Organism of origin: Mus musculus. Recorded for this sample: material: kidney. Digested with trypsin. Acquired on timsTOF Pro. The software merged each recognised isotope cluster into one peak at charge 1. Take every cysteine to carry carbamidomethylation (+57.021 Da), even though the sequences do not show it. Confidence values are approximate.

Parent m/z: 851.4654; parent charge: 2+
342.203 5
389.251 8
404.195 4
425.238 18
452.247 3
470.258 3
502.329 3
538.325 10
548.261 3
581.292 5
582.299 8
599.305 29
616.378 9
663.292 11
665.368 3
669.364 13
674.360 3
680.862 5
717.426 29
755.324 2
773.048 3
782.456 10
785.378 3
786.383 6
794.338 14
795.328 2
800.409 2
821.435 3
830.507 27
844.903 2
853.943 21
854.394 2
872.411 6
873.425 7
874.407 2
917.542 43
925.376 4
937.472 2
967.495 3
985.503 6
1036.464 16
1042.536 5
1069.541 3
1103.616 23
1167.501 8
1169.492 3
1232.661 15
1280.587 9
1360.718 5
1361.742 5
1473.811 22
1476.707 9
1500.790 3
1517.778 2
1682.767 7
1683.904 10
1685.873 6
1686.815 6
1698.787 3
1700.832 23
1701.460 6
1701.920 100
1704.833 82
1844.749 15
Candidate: EVIQEWSLTNIK(hib)R (confidence 0.90)
Molecular formula: C76H124N20O24; Theoretical neutral mass: 1700.9097 Da; Error: +3.8 ppm; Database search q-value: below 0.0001; Source protein: Talin-1 (Tln1, P26039); Order taken from the database: E1-V2, K12-R13
Interpreted peaks: 342.203 (b3) | 389.251 (y2) | 452.247 (b4-H2O) | 470.258 (b4) | 502.329 (y3) | 581.292 (b5-H2O) | 599.305 (b5) | 616.378 (y4) | 680.862 (y10^2) | 717.426 (y5) | 785.378 (b6) | 830.507 (y6) | 854.394 (b7-H2O) | 872.411 (b7) | 917.542 (y7) | 967.495 (b8-H2O) | 985.503 (b8) | 1103.616 (y8) | 1232.661 (y9) | 1360.718 (y10) | 1473.811 (y11) | 1701.920 (precursor)